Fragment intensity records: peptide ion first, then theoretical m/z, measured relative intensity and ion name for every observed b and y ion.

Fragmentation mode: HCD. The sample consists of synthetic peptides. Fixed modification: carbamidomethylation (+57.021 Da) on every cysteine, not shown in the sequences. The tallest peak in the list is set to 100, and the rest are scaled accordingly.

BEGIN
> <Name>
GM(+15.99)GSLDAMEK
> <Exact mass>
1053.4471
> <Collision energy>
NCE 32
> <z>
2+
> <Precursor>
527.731
850.398 / 100.0 y8
793.376 / 13.1 y7
706.344 / 18.4 y6
593.260 / 36.9 y5
499.220 / 3.5 y9++
478.233 / 22.5 y4
407.196 / 12.5 y3
353.676 / 2.8 y6++
349.118 / 1.0 b4
276.155 / 11.3 y2
262.086 / 4.1 b3
205.064 / 29.2 b2
147.113 / 14.1 y1
END

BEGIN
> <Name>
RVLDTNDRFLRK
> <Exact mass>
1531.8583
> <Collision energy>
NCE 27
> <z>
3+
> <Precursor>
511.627
814.405 / 12.4 b7
693.884 / 3.7 b11++
688.886 / 9.2 y11++
639.352 / 7.1 y10++
615.833 / 4.8 b10++
585.336 / 2.6 b5
582.810 / 1.8 y9++
563.366 / 3.6 y4
525.296 / 100.0 y8++
485.757 / 7.0 b8++
484.288 / 66.7 b4
417.751 / 1.2 y6++
360.237 / 19.5 y5++
147.113 / 3.3 y1
END

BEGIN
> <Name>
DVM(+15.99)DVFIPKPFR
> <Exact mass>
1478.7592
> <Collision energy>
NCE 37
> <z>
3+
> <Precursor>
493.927
1118.636 / 2.0 y9
1003.609 / 4.0 y8
904.540 / 22.2 y7
757.472 / 13.2 y6
723.302 / 0.3 b6
644.388 / 100.0 y5
633.339 / 1.0 y10++
576.233 / 1.1 b5
559.821 / 1.8 y9++
547.335 / 5.7 y4
502.308 / 1.7 y8++
477.165 / 3.3 b4
452.774 / 1.6 y7++
419.240 / 33.8 y3
379.240 / 2.0 y6++
362.138 / 25.2 b3
322.698 / 10.1 y5++
322.187 / 1.7 y2
274.171 / 0.4 y4++
215.103 / 13.9 b2
210.124 / 1.4 y3++
175.119 / 7.9 y1
END

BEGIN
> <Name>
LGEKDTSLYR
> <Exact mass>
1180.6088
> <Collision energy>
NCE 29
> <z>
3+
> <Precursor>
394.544
882.468 / 21.3 y7
754.373 / 100.0 y6
731.357 / 8.7 b7
644.325 / 3.6 b6
639.346 / 57.4 y5
543.277 / 3.0 b5
538.298 / 45.2 y4
534.770 / 57.1 y9++
506.259 / 3.7 y8++
504.256 / 1.7 b9++
451.266 / 45.2 y3
441.738 / 50.9 y7++
428.250 / 0.6 b4
338.182 / 60.3 y2
322.666 / 0.9 b6++
320.177 / 0.5 y5++
300.155 / 1.7 b3
226.137 / 1.7 y3++
175.119 / 29.3 y1
171.113 / 8.2 b2
END

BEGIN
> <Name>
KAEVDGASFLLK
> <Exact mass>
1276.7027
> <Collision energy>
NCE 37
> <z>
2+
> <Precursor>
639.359
1149.615 / 35.0 y11
1131.604 / 6.6 b11
1078.578 / 31.8 y10
1018.520 / 31.6 b10
949.535 / 27.4 y9
905.436 / 66.8 b9
850.467 / 44.5 y8
758.368 / 48.2 b8
735.440 / 42.4 y7
678.419 / 7.1 y6
671.336 / 18.3 b7
607.381 / 25.5 y5
600.299 / 4.0 b6
543.277 / 16.9 b5
520.349 / 24.9 y4
428.250 / 14.2 b4
379.688 / 3.1 b8++
373.281 / 34.8 y3
329.182 / 27.5 b3
260.197 / 76.6 y2
200.139 / 27.1 b2
147.113 / 100.0 y1
END

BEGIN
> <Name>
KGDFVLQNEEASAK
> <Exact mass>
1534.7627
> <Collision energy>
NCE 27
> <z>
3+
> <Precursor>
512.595
1160.558 / 0.2 b10
1031.516 / 0.7 b9
989.490 / 1.5 y9
902.473 / 2.9 b8
876.406 / 10.1 y8
788.430 / 9.0 b7
748.347 / 43.3 y7
660.372 / 39.6 b6
634.304 / 17.1 y6
618.317 / 0.2 y11++
616.301 / 3.2 b11++
580.783 / 0.4 b10++
547.287 / 100.0 b5
544.783 / 0.3 y10++
516.261 / 4.1 b9++
505.262 / 26.2 y5
495.249 / 4.9 y9++
451.740 / 2.4 b8++
448.219 / 17.7 b4
438.707 / 6.1 y8++
394.719 / 2.2 b7++
376.219 / 15.9 y4
374.677 / 3.3 y7++
330.689 / 8.1 b6++
317.656 / 0.6 y6++
305.182 / 8.6 y3
301.151 / 3.8 b3
274.147 / 2.6 b5++
253.134 / 0.1 y5++
218.150 / 4.0 y2
188.613 / 0.1 y4++
186.124 / 0.4 b2
147.113 / 3.3 y1
END